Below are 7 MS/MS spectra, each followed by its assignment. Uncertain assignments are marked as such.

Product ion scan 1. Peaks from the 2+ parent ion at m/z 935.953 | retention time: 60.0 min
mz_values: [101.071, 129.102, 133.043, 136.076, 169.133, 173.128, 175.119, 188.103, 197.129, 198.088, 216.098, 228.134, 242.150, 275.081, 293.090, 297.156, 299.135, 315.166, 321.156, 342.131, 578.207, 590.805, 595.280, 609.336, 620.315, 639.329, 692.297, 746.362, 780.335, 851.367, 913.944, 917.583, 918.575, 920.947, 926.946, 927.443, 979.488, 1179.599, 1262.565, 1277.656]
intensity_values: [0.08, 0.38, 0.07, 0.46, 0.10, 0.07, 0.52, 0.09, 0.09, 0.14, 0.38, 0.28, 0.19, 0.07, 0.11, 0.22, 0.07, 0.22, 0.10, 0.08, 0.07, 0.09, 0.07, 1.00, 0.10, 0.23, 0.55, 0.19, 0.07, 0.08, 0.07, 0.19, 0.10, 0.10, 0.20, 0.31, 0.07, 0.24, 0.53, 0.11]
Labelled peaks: y(1) = 175.12, y(5) = 609.34, y(9) = 979.49, y(11) = 1179.60, b(2) = 228.13, b(7) = 692.30, b(13) = 1262.57, y(2)-17 = 321.16, prec-18^2 = 926.95, prec-17^2 = 927.44, imm Y = 136.08
Peptide candidates:
- LNVGGNDISPSADTGLYR plus a sodium ion in place of a proton (+21.982 Da), site not determined, probability 40%
Precursor neutral mass: 1869.891 Da

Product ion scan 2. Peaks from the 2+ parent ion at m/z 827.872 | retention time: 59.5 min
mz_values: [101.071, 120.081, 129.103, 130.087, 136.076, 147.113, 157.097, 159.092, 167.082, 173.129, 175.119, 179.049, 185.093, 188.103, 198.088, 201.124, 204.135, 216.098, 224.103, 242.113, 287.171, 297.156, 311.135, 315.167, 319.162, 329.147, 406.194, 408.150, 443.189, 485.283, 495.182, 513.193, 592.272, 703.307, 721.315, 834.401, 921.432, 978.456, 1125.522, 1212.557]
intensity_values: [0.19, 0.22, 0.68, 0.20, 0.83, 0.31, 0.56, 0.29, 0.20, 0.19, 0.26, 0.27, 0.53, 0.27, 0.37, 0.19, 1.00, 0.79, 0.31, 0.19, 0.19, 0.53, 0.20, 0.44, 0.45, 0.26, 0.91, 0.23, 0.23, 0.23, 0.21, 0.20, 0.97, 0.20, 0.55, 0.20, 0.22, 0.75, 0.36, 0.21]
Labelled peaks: y(1) = 147.11, y(2) = 204.14, y(3) = 319.16, y(4) = 406.19, y(5) = 592.27, y(6) = 721.32, y(7) = 834.40, y(8) = 921.43, y(9) = 978.46, y(10) = 1125.52, y(11) = 1212.56, b(2) = 185.09, b(3) = 242.11, b(4) = 329.15, b(5) = 443.19, y(1)-18 = 129.10, y(1)-17 = 130.09, y(6)-18 = 703.31, b(2)-18 = 167.08, b(3)-18 = 224.10, b(4)-18 = 311.14, b(6)-17 = 513.19, a(2) = 157.10, internal SI-28 = 173.13, internal SI = 201.12, imm F = 120.08, imm W = 159.09
Peptide candidates:
- PSGSNSFGSIEWSDGK, probability 99%
Theoretical neutral mass: 1653.7271 Da; Cleavages seen: 14 of 15; Precursor neutral mass: 1653.729 Da

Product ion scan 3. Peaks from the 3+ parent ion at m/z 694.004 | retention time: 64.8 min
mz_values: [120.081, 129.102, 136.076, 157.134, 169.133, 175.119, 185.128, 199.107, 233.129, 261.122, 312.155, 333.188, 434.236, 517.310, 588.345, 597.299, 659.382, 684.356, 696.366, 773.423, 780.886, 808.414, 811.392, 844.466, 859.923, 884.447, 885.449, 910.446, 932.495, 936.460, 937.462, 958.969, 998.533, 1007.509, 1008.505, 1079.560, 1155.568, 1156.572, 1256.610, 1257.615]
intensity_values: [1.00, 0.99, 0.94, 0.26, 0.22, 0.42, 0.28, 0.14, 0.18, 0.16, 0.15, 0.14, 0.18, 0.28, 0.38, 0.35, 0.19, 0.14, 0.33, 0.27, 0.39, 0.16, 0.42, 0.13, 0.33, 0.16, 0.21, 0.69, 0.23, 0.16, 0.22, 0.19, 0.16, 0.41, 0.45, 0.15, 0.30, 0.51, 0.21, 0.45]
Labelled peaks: none
Peptide candidates: unidentified
Precursor neutral mass: 2078.990 Da

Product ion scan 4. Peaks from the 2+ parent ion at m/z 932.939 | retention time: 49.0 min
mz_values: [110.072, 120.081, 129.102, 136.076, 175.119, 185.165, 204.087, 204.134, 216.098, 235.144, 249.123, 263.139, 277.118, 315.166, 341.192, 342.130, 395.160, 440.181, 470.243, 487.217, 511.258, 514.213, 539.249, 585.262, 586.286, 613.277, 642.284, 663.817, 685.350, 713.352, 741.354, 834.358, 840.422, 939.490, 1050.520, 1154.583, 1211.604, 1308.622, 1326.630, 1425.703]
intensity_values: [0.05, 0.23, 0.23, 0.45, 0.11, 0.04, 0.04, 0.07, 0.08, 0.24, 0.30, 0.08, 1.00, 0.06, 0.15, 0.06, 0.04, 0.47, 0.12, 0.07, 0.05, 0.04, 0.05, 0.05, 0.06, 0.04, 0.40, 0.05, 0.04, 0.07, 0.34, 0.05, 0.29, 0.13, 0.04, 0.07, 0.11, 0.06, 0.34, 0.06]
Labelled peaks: y(2) = 204.13, y(3) = 341.19, y(5) = 585.26, y(6) = 642.28, y(7) = 741.35, y(8) = 840.42, y(9) = 939.49, y(11) = 1154.58, y(12) = 1211.60, y(13) = 1326.63, y(13)^2 = 663.82, y(14) = 1425.70, y(14)^2 = 713.35, b(2) = 277.12, b(3) = 440.18, b(4) = 539.25, y(1)-18 = 129.10, y(10)-17 = 1050.52, y(13)-18 = 1308.62, a(2) = 249.12, a(4) = 511.26, internal SQ = 216.10, internal YV-28 = 235.14, internal YV = 263.14, internal SQV = 315.17, imm H = 110.07, imm F = 120.08, imm Y = 136.08
Peptide candidates:
- FEYVN(deam)GSQVVVGDEHGK, probability 99%
Theoretical neutral mass: 1863.8639 Da; Cleavages seen: 12 of 16; Precursor neutral mass: 1863.863 Da

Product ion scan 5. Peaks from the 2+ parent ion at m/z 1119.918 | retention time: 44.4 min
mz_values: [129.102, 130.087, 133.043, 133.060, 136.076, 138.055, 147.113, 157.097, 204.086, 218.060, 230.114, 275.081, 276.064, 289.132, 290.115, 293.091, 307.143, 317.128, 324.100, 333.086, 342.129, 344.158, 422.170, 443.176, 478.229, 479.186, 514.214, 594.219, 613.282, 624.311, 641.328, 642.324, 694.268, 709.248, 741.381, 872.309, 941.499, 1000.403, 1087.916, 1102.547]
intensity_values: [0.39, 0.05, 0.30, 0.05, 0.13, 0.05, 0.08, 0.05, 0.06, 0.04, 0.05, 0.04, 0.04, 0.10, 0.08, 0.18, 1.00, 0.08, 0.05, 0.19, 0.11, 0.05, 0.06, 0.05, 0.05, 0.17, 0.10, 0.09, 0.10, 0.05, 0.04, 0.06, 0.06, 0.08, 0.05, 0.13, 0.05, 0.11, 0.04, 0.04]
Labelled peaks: y(1) = 147.11, y(2) = 307.14, y(3) = 422.17, y(5) = 594.22, y(6) = 709.25, y(7) = 872.31, y(8) = 1000.40, b(2) = 157.10, b(3) = 317.13, y(1)-17 = 130.09, y(2)-17 = 290.12, a(2) = 129.10, a(3) = 289.13, prec-64^2 = 1087.92, internal C(cam)G = 218.06, internal N(deam)C(cam) = 276.06, internal C(cam)GD = 333.09, imm C(cam) = 133.04, imm Y = 136.08
Peptide candidates:
- GVC(cam)GDMDM(ox)DEIKYDDGN(deam)C(cam)K, probability 60%
- GVC(cam)GDM(ox)DMDEIKYDDGN(deam)C(cam)K, probability 40%
The peaks do not settle the modification site.
Precursor neutral mass: 2237.821 Da

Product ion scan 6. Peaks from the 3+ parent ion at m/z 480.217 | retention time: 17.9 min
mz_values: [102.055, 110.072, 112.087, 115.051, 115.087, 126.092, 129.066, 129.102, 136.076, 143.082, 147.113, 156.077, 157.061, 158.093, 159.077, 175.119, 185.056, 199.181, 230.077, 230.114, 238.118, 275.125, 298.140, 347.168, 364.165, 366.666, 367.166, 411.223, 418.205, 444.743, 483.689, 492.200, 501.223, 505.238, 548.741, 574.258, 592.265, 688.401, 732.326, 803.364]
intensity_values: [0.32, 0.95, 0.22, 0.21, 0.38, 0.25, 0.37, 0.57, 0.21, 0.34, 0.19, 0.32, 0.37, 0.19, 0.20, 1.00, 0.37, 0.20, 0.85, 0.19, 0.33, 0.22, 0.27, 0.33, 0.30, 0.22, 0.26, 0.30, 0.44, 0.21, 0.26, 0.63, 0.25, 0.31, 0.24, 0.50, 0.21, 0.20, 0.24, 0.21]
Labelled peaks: y(1) = 147.11, y(3) = 364.17, y(4) = 501.22, y(8)^2 = 492.20, y(9)^2 = 548.74, b(2) = 230.08, y(1)-18 = 129.10, y(8)-17^2 = 483.69, imm H = 110.07
Peptide candidates:
- NN(deam)LIC(cam)GQHHC(cam)GK, probability 60%
- N(deam)NLIC(cam)GQHHC(cam)GK, probability 40%
The peaks do not settle the modification site.
Precursor neutral mass: 1437.629 Da

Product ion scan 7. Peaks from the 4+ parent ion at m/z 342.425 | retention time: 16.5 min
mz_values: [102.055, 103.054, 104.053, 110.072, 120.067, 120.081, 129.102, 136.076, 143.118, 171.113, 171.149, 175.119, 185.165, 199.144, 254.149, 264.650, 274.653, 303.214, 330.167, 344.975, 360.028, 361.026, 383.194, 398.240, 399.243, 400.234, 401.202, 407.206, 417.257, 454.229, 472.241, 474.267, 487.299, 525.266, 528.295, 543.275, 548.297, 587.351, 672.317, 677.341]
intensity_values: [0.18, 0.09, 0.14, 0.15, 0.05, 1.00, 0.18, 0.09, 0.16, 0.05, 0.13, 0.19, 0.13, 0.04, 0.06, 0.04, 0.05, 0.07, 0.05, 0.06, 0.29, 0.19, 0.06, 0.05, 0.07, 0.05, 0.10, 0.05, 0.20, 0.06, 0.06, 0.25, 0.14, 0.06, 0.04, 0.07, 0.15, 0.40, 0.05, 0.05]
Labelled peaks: y(1) = 175.12, y(2) = 303.21, y(3) = 417.26, y(4) = 548.30, y(4)^2 = 274.65, y(5) = 677.34, y(10)^3 = 407.21, y(3)-18 = 399.24, y(3)-17 = 400.23, y(5)-18^2 = 330.17, y(7)-18^2 = 401.20, internal EK(me)EA = 472.24, imm E = 102.06, imm M = 104.05, imm F = 120.08
Peptide candidates:
- FEK(me)EAAEMNKR, probability 55%
- FE(me)KEAAEMNKR, probability 15%
- FEKE(me)AAEMNKR, probability 15%
The peaks do not settle the modification site.
Precursor neutral mass: 1365.671 Da

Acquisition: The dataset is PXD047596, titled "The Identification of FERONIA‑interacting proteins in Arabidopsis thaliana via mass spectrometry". This one is from Arabidopsis thaliana. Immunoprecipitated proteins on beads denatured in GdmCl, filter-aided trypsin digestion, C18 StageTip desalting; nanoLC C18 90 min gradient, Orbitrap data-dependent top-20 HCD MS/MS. The digestion used trypsin. The peptide ions were fragmented by HCD; the mass spectrometer was Q Exactive HF-X.